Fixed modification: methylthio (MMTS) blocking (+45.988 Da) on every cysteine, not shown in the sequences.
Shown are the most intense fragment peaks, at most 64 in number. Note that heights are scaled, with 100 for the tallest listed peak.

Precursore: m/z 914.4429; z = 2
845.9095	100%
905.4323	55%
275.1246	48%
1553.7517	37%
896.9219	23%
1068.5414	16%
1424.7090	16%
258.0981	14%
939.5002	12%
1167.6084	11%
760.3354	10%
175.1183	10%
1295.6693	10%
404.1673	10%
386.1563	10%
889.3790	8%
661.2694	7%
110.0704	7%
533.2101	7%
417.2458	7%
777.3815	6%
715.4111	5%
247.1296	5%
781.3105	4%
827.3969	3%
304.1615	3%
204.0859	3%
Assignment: HHEEQVESHQAVLER - very strong, 99%
Modified residues: none | Molecular formula: C76H118N26O27 | Monoisotopic mass: 1826.8660 Da | Precursor mass error: +2.9 ppm | Intensity explained: 89% | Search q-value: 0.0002 | Source protein: ATPase inhibitor, mitochondrial (HPBE_LOCUS6337, A0A183FHQ9) | Location: 78-92 | Residues whose order the peaks leave open: S8-H9, Q10-V12
Peak identities: 110.0704 -> immonium H, 175.1183 -> y1+, 247.1296 -> a2+, 275.1246 -> b2+, 304.1615 -> y2+, 386.1563 -> b3-H2O+, 404.1673 -> b3+, 417.2458 -> y3+, 533.2101 -> b4+, 661.2694 -> b5+, 715.4111 -> y6+, 760.3354 -> b6+, 777.3815 -> y13++, 845.9095 -> y14++, 889.3790 -> b7+, 905.4323 -> parent-H2O++, 939.5002 -> y8+, 1068.5414 -> y9+, 1167.6084 -> y10+, 1295.6693 -> y11+, 1424.7090 -> y12+, 1553.7517 -> y13+

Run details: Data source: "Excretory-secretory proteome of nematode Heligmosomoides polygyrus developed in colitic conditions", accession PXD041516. Sampled organism(s): Heligmosomoides polygyrus bakeri. The proteins underwent trypsin digestion. The instrument used was LTQ Orbitrap Elite.